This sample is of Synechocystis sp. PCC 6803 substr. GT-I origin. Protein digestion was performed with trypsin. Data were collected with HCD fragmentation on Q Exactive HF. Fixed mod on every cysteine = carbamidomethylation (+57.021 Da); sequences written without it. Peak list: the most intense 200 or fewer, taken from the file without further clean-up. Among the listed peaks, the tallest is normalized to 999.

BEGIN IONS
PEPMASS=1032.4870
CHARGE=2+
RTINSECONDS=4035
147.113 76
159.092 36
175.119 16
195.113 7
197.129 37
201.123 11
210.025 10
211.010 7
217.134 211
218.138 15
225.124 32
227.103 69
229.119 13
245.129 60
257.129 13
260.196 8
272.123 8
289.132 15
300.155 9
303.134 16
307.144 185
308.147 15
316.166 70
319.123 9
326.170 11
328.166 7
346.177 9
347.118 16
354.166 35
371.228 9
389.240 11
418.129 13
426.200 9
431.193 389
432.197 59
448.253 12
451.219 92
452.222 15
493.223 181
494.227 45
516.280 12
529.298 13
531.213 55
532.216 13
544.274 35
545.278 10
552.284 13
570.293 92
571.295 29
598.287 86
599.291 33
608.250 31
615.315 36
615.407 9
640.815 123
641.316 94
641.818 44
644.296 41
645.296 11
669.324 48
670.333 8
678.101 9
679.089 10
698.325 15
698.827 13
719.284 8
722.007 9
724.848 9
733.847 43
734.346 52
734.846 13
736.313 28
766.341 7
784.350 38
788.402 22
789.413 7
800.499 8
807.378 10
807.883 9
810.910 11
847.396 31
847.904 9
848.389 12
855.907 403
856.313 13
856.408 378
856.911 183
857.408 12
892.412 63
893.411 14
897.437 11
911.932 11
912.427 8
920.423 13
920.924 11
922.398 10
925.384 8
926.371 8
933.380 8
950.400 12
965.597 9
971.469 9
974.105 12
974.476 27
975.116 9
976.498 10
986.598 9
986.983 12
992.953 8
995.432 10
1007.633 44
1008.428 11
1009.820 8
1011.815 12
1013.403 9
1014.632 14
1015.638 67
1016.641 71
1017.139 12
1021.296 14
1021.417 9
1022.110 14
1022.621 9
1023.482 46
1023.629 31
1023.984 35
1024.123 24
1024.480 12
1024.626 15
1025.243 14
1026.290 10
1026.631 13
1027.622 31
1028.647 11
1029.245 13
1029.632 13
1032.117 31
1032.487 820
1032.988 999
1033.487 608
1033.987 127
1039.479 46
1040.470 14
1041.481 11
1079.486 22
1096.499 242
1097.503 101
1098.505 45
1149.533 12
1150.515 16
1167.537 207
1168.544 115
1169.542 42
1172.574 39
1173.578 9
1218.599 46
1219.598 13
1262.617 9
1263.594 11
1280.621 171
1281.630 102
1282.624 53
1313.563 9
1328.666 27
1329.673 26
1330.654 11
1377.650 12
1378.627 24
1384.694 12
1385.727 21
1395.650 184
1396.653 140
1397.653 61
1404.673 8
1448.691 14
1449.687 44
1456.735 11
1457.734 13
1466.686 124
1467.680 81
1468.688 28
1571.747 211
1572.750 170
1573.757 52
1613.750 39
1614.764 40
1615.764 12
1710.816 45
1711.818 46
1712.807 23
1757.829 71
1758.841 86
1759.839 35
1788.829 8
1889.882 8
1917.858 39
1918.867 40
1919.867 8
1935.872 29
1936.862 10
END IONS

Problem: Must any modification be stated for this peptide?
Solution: Yes, modified as follows: cyclisation to pyroglutamate on the N-terminus.

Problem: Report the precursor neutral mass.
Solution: Applying (m/z − 1.00728) × 2 yields 2062.959 Da.

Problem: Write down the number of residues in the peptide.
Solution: 17 residues.

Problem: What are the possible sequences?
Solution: (pyro)-QLEPFADLAGFRQDWCK
Certainty: almost certain

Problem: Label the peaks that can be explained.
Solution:
y1 147.11
y2 307.14
y3 493.22
y4 608.25
y5 736.31
y6 892.41
y7 1039.48
y8 1096.50
y9 1167.54
y10 1280.62
y10^2 640.82
y11 1395.65
y11^2 698.33
y12 1466.69
y12^2 733.85
y13 1613.75
y13^2 807.38
y14 1710.82
y14^2 855.91
y15^2 920.42
b2 225.12
b3 354.17
b4 451.22
b5 598.29
b6 669.32
b7 784.35
b8 897.44
b12 1328.67
b13 1456.74
b14 1571.75
b15 1757.83
b16 1917.86
y2-18 289.13
y5-17 719.28
y9-18 1149.53
y9-17 1150.52
y10-18 1262.62
y10-17 1263.59
y11-18 1377.65
y11-17 1378.63
y14-17^2 847.40
b7-18 766.34
a2 197.13
a3 326.17
a5 570.29
precursor-18^2 1023.48
precursor^2 1032.49
internal DL-28 201.12
internal PF-28 217.13
internal EP 227.10
internal DL 229.12
internal PF 245.13
internal ADL 300.16
internal PFA 316.17
internal WC-28 319.12
internal WC 347.12
internal PFAD 431.19
internal PFADL 544.27
internal PFADLA 615.32
imm W 159.09
internal PF-28 isotope 218.14
y2 isotope 308.15
internal PFAD isotope 432.20
b4 isotope 452.22
y3 isotope 494.23
internal PFADL isotope 545.28
a5 isotope 571.30
b5 isotope 599.29
y10^2 isotope 641.32
y10^2 2nd isotope 641.82
b6 isotope 670.33
y11^2 isotope 698.83
y12^2 isotope 734.35
y12^2 2nd isotope 734.85
y13^2 isotope 807.88
y14-17^2 isotope 847.90
y14^2 isotope 856.41
y14^2 2nd isotope 856.91
y14^2 3rd isotope 857.41
y6 isotope 893.41
y15^2 isotope 920.92
precursor-18^2 isotope 1023.98
precursor-18^2 2nd isotope 1024.48
precursor^2 isotope 1032.99
precursor^2 2nd isotope 1033.49
precursor^2 3rd isotope 1033.99
y8 isotope 1097.50
y8 2nd isotope 1098.51
y9 isotope 1168.54
y9 2nd isotope 1169.54
y10 isotope 1281.63
y10 2nd isotope 1282.62
b12 isotope 1329.67
y11 isotope 1396.65
y11 2nd isotope 1397.65
b13 isotope 1457.73
y12 isotope 1467.68
y12 2nd isotope 1468.69
b14 isotope 1572.75
b14 2nd isotope 1573.76
y13 isotope 1614.76
y13 2nd isotope 1615.76
y14 isotope 1711.82
y14 2nd isotope 1712.81
b15 isotope 1758.84
b15 2nd isotope 1759.84
b16 isotope 1918.87
b16 2nd isotope 1919.87

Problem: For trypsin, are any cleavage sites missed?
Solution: Cleavage was missed after R12, for a total of 1.

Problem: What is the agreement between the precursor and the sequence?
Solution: The calculated m/z comes out at 1032.4858, for an error of +1.1 ppm.